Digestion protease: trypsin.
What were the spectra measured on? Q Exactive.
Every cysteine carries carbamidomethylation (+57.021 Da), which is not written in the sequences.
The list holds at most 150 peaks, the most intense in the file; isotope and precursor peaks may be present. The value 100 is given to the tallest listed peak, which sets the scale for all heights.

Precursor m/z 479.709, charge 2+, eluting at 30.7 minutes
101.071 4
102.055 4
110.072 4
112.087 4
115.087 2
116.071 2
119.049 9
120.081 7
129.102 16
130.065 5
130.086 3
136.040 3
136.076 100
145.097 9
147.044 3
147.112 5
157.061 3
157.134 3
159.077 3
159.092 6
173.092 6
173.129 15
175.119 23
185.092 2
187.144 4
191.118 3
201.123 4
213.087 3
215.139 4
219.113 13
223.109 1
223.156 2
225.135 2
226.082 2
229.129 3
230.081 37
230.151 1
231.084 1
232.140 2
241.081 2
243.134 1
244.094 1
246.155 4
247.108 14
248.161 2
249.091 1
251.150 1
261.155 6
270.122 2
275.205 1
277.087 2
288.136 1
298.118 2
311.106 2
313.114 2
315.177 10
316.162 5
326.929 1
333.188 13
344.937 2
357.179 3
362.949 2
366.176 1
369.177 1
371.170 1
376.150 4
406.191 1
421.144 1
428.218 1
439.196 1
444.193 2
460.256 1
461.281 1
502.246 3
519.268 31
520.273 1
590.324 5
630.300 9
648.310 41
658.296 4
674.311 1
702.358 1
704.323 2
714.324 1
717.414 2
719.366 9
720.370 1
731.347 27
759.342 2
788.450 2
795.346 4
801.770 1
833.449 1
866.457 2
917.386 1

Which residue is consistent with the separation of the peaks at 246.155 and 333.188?
For a gap of 87.033, the match is serine (S), with residue mass 87.032.

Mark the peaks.
E immonium	102.06
R-NH3 immonium	112.09
Y immonium	136.08
int. SA	159.08
W immonium	159.09
y1	175.12
y2-NH3	229.13
y2	246.16
b2-CH4SO	247.11
int. M(ox)E-CO	249.09
int. M(ox)E	277.09
b2	311.11
y3-H2O	315.18
y3-NH3	316.16
y3	333.19
b3-CH4SO	376.15
y4-NH3	502.25
y4	519.27
y4+i	520.27
y5-H2O	630.30
y5	648.31
y6-CH4SO	731.35
y6	795.35

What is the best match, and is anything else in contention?
YM(ox)EWSAR (0.99)

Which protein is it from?
5'-nucleotidase, C-terminal domain protein (Modular protein) (FUT82_02800, A0A0B7GW18, Treponema phagedenis), residues 459 to 465.

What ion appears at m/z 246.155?
m/z 246.155 represents y2, namely the last 2 residues (AR), charge 1+.

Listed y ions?
y1, y2, y3, y4, y5 and y6.